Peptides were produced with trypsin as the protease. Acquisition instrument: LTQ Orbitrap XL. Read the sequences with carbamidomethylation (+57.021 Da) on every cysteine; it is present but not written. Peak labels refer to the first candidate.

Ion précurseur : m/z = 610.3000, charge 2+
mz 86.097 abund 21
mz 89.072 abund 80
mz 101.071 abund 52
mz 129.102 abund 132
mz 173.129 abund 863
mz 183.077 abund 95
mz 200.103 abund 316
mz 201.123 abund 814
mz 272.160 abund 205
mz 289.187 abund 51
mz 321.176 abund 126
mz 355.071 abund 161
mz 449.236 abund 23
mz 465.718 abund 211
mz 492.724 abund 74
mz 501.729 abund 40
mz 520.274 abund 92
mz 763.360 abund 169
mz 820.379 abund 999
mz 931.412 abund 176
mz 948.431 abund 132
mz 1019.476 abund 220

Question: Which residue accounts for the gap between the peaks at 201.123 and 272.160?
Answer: The gap amounts to 71.037; the matching residue is alanine (A) at residue mass 71.037.

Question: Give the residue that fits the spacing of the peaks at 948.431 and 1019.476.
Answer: The peaks are 71.045 apart, matching alanine (A) with residue mass 71.037.

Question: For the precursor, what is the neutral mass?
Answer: 1218.585 Da; that is (m/z − 1.00728) times 2.

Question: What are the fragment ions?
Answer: 321.176: y3 +SSK, 449.236: y4 +Q, 520.274: y5 +A, 763.360: y8 +GGE, 820.379: y9 +G, 948.431: y10 +Q, 1019.476: y11 +A, 201.123: b2 +SL, 272.160: b3 +A, 129.102: y1-H2O, 931.412: y10-NH3, 465.718: y10-H2O(2+), 501.729: y11-NH3(2+), 173.129: a2, 200.103: internal AQ, 86.097: immonium L/I, 101.071: immonium Q

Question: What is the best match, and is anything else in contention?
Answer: SLAQGGGEAQSSK
Assignment confidence: 0.99
Other candidates: none

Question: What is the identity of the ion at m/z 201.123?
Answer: The peak at m/z 201.123 comes from b2, that is, the first 2 residues (SL), charge 1+.

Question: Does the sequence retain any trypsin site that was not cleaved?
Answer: No missed cleavages.